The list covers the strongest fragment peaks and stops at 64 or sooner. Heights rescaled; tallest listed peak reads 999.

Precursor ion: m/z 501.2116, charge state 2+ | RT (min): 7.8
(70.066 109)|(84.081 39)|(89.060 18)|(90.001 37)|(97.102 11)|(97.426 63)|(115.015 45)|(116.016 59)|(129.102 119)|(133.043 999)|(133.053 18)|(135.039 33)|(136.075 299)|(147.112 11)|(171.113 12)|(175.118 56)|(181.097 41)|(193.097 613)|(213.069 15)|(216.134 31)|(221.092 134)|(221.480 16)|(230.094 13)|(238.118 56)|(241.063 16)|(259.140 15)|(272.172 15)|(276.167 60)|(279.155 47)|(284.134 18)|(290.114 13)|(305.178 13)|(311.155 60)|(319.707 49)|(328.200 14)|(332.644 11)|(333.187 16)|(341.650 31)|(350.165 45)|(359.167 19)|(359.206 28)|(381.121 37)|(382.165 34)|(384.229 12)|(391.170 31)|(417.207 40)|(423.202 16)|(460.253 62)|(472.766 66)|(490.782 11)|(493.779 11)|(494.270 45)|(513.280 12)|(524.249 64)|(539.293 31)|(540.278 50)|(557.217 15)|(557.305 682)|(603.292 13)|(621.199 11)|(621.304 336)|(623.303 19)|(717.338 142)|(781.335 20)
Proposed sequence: GYC(+57.02)PTM(+15.99)TR, probability 99%
Elemental formula: C40H64N12O14S2
Mass error: -2.0 ppm
Matched intensity: 76%
Measured neutral mass: 1000.409 Da
Peptide ends: one end was not made by the enzyme
Order not fixed by the main ion series: G1-Y2
Assignments: immonium P at 70.066 | immonium C(cam) at 133.043 | immonium Y at 136.075 | y1 at 175.118 | a2 at 193.097 | b2 at 221.092 | y2-NH3 at 259.140 | y2 at 276.167 | y5-CH4SO++ at 279.155 | y5++ at 311.155 | y3-CH4SO at 359.206 | b3 at 381.121 | y6-H2O++ at 382.165 | y6++ at 391.170 | y3 at 423.202 | y4-CH4SO at 460.253 | y4 at 524.249 | y5-CH4SO at 557.305 | y5-H2O at 603.292 | y5 at 621.304 | y6-CH4SO at 717.338 | y6 at 781.335

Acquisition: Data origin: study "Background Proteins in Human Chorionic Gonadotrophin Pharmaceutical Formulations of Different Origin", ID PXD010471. The sample originates from Homo sapiens. Cleaved with trypsin. The measurements used Q Exactive as the mass spectrometer and HCD for fragmentation.